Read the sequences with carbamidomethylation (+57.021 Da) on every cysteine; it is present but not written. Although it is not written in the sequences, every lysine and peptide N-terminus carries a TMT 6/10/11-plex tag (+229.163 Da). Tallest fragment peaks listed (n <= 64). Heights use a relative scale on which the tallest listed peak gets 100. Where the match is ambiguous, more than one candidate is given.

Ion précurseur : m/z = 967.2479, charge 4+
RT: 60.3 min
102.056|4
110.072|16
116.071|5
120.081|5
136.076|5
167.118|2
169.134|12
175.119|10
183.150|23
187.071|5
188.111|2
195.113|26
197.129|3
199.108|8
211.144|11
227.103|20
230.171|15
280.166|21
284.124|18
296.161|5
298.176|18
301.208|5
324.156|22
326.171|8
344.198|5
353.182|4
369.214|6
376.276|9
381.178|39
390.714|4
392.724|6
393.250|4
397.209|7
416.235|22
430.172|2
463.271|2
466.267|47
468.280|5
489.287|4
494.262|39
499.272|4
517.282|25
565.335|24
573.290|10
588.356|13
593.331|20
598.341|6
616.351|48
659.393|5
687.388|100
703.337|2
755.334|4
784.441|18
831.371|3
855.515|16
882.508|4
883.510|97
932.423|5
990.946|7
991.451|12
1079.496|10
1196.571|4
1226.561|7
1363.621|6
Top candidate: ADTVAPVPPEGLVPISIPEVYEHFFTEEGFGHR
Estimated confidence: 90%
Theoretical neutral mass: 3864.9566 Da | Precursor mass error: +1.5 ppm | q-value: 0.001 | Protein match: PGC-1 and ERR-induced regulator in muscle protein 1 (Perm1, Q149B8) | Taxon: Mus musculus
What each peak is: 102.056: Imm-E, 110.072: Imm-H, 120.081: Imm-F, 136.076: Imm-Y, 167.118: internal-PP-CO, 169.134: internal-PV-CO, 175.119: y1, 183.150: internal-PI-CO, 187.071: internal-EG, 195.113: internal-PP, 197.129: internal-PV, 199.108: internal-PE-CO, 211.144: internal-PI, 227.103: internal-PE, 230.171: tag ion, 280.166: internal-PIS-H2O, 284.124: internal-PEG, 298.176: internal-PIS, 301.208: b1, 324.156: internal-PPE, 326.171: internal-PEV, 369.214: internal-TVAP, 381.178: internal-PPEG, 397.209: internal-PEGL, 416.235: b2, 430.172: internal-YEH, 489.287: a3, 494.262: internal-PPEGL, 499.272: b3-H2O, 517.282: b3, 573.290: y5, 588.356: a4, 593.331: internal-PPEGLV, 598.341: b4-H2O, 616.351: b4, 659.393: a5, 687.388: b5, 755.334: internal-PEVYEH, 784.441: b6, 831.371: y7, 855.515: a7, 883.510: b7, 932.423: y8, 990.946: y16++, 991.451: y16++ isotope, 1079.496: y9, 1226.561: y10, 1363.621: y11

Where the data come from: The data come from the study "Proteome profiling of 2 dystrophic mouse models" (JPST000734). Source organism: Mus musculus. Sample conditions: strain: C57BL/6 background; material: tibialis anterior muscle; health: mixed: healthy and Duchenne muscular dystrophy models; time: 16 weeks of age; multiplexed genotypes: wild type, mdx, mdx52 (3 mice each); fraction: IEF fraction 41. The peptides result from digestion with trypsin. Mass spectrometer Q Exactive, fragmentation HCD.